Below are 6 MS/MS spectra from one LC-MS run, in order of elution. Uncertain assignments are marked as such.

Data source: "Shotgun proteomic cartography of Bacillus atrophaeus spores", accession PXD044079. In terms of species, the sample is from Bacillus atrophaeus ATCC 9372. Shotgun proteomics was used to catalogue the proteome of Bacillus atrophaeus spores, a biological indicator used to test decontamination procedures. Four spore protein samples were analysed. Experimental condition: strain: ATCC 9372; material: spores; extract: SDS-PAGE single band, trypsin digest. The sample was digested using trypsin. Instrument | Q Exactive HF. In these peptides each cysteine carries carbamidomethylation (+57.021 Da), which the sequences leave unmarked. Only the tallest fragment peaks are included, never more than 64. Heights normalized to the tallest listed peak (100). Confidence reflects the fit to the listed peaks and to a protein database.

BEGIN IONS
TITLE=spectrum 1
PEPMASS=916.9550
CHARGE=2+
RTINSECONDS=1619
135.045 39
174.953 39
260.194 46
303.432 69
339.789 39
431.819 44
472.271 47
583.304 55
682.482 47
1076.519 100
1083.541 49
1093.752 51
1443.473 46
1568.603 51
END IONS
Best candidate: ENQEKKPYTDQPDIK - 60%; else anything else - 40%
Peak annotations: 260.194 -> y2, 472.271 -> y4, 1076.519 -> y9, 583.304 -> y5-NH3

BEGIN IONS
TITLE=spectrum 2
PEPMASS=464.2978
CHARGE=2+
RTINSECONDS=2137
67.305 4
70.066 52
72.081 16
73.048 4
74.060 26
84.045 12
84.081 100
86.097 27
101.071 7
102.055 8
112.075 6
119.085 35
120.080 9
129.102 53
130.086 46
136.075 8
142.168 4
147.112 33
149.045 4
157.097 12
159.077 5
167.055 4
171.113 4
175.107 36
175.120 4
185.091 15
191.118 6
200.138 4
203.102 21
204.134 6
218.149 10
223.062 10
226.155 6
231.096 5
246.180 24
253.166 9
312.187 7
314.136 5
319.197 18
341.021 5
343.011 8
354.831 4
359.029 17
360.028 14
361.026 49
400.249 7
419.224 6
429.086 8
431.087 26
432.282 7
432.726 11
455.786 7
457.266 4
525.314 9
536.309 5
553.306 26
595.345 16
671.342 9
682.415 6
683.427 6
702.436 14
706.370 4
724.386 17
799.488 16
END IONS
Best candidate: KPTLIEVK - 98%
Mods: none; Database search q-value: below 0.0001; Source protein: Transketolase (BATR1942_06975, A0ABM5LWU4); Protein positions: 238-245
Peak annotations: 147.112 -> y1, 246.180 -> y2, 702.436 -> y6, 799.488 -> y7, 400.249 -> y7²⁺, 226.155 -> b2, 682.415 -> b6, 129.102 -> y1-H2O, 130.086 -> y1-NH3, 455.786 -> prec-NH3²⁺, 457.266 -> int TLIE, 70.066 -> imm P, 72.081 -> imm V, 74.060 -> imm T, 84.045 -> imm E-H2O, 84.081 -> imm K-NH3, 86.097 -> imm L/I, 102.055 -> imm E

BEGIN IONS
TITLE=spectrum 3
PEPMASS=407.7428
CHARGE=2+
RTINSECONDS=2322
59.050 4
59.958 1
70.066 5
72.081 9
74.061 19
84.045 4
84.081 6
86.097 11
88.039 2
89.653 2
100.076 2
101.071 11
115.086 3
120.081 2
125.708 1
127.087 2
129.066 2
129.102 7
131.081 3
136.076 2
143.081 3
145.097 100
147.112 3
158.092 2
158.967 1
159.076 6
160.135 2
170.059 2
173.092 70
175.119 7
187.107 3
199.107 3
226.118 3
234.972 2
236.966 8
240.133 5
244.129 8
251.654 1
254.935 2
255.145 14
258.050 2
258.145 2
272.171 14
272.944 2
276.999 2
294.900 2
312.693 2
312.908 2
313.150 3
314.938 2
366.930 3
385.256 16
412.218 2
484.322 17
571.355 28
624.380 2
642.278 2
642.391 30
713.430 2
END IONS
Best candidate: TAASVIPR - 99%
Mods: none; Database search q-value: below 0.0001; Source protein: Lipoprotein (BATR1942_13985, A0ABM5M0W3); Protein positions: 132-139
Peak annotations: 175.119 -> y1, 272.171 -> y2, 385.256 -> y3, 484.322 -> y4, 571.355 -> y5, 642.391 -> y6, 713.430 -> y7, 173.092 -> b2, 244.129 -> b3, 158.092 -> y1-NH3, 255.145 -> y2-NH3, 624.380 -> y6-H2O, 312.693 -> y6-H2O²⁺, 226.118 -> b3-H2O, 313.150 -> b4-H2O, 412.218 -> b5-H2O, 74.061 -> a1, 145.097 -> a2, 115.086 -> int AA-CO, 131.081 -> int AS-CO, 143.081 -> int AA, 159.076 -> int AS, 187.107 -> int SV, 240.133 -> int ASV-H2O, 258.145 -> int ASV, 70.066 -> imm P, 72.081 -> imm V, 86.097 -> imm L/I

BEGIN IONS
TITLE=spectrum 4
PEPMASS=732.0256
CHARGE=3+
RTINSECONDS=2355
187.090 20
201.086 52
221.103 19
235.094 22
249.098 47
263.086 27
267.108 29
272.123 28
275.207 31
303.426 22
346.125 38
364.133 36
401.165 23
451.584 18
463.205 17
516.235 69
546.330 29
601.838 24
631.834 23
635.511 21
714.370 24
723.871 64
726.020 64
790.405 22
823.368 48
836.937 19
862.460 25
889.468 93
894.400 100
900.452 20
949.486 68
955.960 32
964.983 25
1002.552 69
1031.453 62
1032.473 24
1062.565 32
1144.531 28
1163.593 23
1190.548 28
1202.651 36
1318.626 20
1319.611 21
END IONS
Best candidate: EHQEKDAVLLHAENNYQR - 90%
Mods: none; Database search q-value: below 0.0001; Source protein: Spore membrane component (BATR1942_09340, A0ABM5LYI6); Protein positions: 24-41
Peak annotations: 823.368 -> y6, 894.400 -> y7, 1031.453 -> y8, 516.235 -> y8²⁺, 1144.531 -> y9, 714.370 -> y12²⁺, 900.452 -> y15²⁺, 267.108 -> b2, 1163.593 -> b10, 955.960 -> y16-NH3²⁺, 249.098 -> b2-H2O, 726.020 -> prec-H2O³⁺
Probably co-isolated: MMTVIVEDRDKK (2+, m/z 732.88): 263.086 -> b2, 275.207 -> y2, 364.133 -> b3, 463.205 -> b4, 546.330 -> y4, 790.405 -> y6, 889.468 -> y7, 1002.552 -> y8, 1190.548 -> b10

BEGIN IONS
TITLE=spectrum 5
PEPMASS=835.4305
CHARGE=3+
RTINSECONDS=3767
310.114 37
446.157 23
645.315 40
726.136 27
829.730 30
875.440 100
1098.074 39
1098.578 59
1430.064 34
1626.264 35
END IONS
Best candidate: DGHPALREVAENVQLPASDTEKK - 60%; else anything else - 40%
Peak annotations: 875.440 -> y8, 1098.074 -> y20²⁺, 310.114 -> b3, 645.315 -> b12²⁺, 1098.578 -> y10-H2O

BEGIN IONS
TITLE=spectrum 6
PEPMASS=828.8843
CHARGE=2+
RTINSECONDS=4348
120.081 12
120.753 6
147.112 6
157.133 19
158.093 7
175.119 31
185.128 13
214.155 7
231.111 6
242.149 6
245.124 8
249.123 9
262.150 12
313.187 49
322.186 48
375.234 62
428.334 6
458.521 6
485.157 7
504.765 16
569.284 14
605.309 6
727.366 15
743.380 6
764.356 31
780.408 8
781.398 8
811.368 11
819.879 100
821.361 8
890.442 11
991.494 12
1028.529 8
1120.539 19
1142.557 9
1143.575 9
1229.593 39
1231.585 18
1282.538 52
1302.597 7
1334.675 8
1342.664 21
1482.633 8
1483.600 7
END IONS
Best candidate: EFNEETFRNDLSR - 99%
Mods: none; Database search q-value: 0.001; Source protein: Dihydroxyacetone/glyceraldehyde kinase (BATR1942_05715, A0ABM5LWF2); Protein positions: 256-268
Peak annotations: 175.119 -> y1, 262.150 -> y2, 375.234 -> y3, 504.765 -> y8²⁺, 569.284 -> y9²⁺, 764.356 -> y12²⁺, 1282.538 -> b10, 1482.633 -> b12, 158.093 -> y1-NH3, 245.124 -> y2-NH3, 743.380 -> y6-NH3, 890.442 -> y7-NH3, 991.494 -> y8-NH3, 1120.539 -> y9-NH3, 249.123 -> a2, 819.879 -> prec-H2O²⁺, 120.081 -> imm F